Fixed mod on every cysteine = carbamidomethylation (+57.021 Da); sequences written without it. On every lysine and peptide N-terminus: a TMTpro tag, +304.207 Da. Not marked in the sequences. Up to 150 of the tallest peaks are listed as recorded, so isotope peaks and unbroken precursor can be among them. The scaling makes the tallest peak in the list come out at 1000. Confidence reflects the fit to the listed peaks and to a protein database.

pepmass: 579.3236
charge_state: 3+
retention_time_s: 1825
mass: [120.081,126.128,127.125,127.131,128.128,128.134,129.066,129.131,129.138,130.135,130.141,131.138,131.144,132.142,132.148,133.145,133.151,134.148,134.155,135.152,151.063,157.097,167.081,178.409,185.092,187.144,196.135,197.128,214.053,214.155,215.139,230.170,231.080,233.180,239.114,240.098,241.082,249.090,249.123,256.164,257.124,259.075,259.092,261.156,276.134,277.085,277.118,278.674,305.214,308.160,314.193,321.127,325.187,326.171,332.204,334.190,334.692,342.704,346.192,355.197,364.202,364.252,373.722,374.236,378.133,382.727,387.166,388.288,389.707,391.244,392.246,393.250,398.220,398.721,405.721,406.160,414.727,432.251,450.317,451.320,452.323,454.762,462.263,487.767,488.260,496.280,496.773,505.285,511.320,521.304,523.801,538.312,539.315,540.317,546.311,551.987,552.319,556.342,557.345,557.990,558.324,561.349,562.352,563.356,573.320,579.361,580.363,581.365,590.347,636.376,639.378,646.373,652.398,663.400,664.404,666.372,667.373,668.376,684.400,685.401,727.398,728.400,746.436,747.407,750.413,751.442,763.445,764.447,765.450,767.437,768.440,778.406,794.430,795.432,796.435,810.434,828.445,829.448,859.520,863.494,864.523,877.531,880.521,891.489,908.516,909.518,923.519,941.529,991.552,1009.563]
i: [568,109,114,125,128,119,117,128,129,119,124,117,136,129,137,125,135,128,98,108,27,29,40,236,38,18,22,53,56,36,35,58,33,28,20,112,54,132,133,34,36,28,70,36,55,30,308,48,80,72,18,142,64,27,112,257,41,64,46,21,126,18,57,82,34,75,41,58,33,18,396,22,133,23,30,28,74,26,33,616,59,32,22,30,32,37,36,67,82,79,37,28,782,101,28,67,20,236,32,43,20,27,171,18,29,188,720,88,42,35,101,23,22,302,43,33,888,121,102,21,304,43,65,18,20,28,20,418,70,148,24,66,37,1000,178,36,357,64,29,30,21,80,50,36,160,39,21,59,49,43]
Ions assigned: 451.320 y1; 727.398 y3; 364.202 y3++; 828.445 y4; 414.727 y4++; 941.529 y5; 392.246 b1; 539.315 b2; 667.373 b3; 795.432 b4; 908.516 b5; 1009.563 b6; 562.352 y2-H2O; 663.400 y3-CH4SO; 332.204 y3-CH4SO++; 355.197 y3-H2O++; 764.447 y4-CH4SO; 810.434 y4-H2O; 382.727 y4-CH4SO++; 405.721 y4-H2O++; 877.531 y5-CH4SO; 923.519 y5-H2O; 462.263 y5-H2O++; 521.304 b2-H2O; 778.406 b4-NH3; 891.489 b5-NH3; 991.552 b6-H2O; 364.252 a1; 511.320 a2; 639.378 a3; 767.437 a4; 880.521 a5; 557.990 parent-CH4SO+++; 573.320 parent-H2O+++; 187.144 internal-LT-CO; 197.128 internal-LT-H2O; 215.139 internal-LT; 231.080 internal-TM[+15.9949]-H2O; 249.090 internal-TM[+15.9949]; 257.124 internal-QQ; 259.075 internal-M[+15.9949]E-H2O; 276.134 internal-FQ; 277.085 internal-M[+15.9949]E; 378.133 internal-TM[+15.9949]E; 120.081 imm. F; 305.214 cleaved tag; 126.128 reporter ion; 127.125 reporter ion; 127.131 reporter ion; 128.128 reporter ion; 128.134 reporter ion; 129.131 reporter ion; 129.138 reporter ion; 130.135 reporter ion; 130.141 reporter ion; 131.138 reporter ion; 131.144 reporter ion; 132.142 reporter ion; 132.148 reporter ion; 133.145 reporter ion; 133.151 reporter ion; 134.148 reporter ion; 134.155 reporter ion; 135.152 reporter ion; 393.250 b1 isotope; 452.323 y1 isotope; 540.317 b2 isotope; 558.324 parent-CH4SO+++ isotope; 563.356 y2-H2O isotope; 664.404 y3-CH4SO isotope; 668.376 b3 isotope; 728.400 y3 isotope; 765.450 y4-CH4SO isotope; 768.440 a4 isotope; 796.435 b4 isotope; 829.448 y4 isotope; 909.518 b5 isotope
ID: SFQQLTM[+15.9949]EK (99%)
Precursor error: +1.0 ppm
Share of listed intensity explained: 68%
Bond coverage: 7 of 8
Protein: Transforming acidic coiled-coil-containing protein 1 (TACC1, O75410)

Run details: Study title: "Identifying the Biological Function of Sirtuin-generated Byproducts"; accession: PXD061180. Biological source: Homo sapiens. The sample: strain: HCT116; material: cell lysate; extract: soluble fraction after 48-58 °C heat gradient; multiplexed treatments: water control, O-acetyl-ADP-ribose, ADP-ribose, nicotinamide, NAD, AMP (1 mM each). enzyme=trypsin. Fragmentation by HCD; spectra measured on Orbitrap Fusion Lumos.